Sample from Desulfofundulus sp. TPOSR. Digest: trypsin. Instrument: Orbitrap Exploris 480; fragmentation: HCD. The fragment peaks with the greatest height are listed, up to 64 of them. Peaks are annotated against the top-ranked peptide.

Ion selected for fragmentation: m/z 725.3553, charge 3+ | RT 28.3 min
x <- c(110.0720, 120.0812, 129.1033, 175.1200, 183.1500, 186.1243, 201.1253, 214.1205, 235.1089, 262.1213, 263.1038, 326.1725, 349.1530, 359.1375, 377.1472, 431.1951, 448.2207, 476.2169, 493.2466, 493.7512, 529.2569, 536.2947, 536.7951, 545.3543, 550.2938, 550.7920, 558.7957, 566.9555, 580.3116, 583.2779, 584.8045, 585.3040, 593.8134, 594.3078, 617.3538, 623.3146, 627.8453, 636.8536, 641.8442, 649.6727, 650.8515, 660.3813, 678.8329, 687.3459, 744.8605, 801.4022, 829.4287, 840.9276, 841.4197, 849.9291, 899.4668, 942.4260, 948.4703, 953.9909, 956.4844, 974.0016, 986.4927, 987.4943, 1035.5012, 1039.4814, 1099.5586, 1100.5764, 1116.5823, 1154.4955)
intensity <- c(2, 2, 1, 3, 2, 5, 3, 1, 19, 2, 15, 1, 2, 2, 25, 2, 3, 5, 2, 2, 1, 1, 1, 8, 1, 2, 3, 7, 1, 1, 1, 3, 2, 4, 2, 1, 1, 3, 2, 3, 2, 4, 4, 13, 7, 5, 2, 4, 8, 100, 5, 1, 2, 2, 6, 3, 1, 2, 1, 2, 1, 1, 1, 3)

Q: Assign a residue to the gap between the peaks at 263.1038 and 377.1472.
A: That is a gap of 114.0434, so it matches asparagine (N) (residue mass 114.0429).

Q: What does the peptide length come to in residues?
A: 19 amino acid residues.

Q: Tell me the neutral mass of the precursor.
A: 2173.044 Da; that is (m/z − 1.00728) times 3.

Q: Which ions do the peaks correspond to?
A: 120.08 (imm(F)) | 175.12 (y1) | 186.12 (int(NV-CO)) | 214.12 (int(NV)) | 235.11 (a2) | 262.12 (int(FN)) | 263.10 (b2) | 326.17 (int(PLD)) | 349.15 (a3) | 359.14 (b3-H2O) | 377.15 (b3) | 448.22 (a4) | 476.22 (b4) | 545.35 (y4) | 558.80 (y10^2+) | 583.28 (int(PLDQE)) | 623.31 (y11^2+) | 660.38 (y5) | 678.83 (y12-NH3^2+) | 687.35 (y12^2+) | 744.86 (y13^2+) | 801.40 (y14^2+) | 829.43 (y7-NH3) | 840.93 (y15-H2O^2+) | 841.42 (y15-NH3^2+) | 849.93 (y15^2+) | 899.47 (y16^2+) | 956.48 (y17^2+) | 1099.56 (y10-NH3) | 1116.58 (y10)

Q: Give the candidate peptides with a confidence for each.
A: DFNVPLDQEGNVADDTRIR
Conf.: near certain
Other contenders: none found

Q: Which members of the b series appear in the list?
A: b2, b3 and b4.

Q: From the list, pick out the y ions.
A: y1, y4, y5, y10, y11, y12, y13, y14, y15, y16 and y17.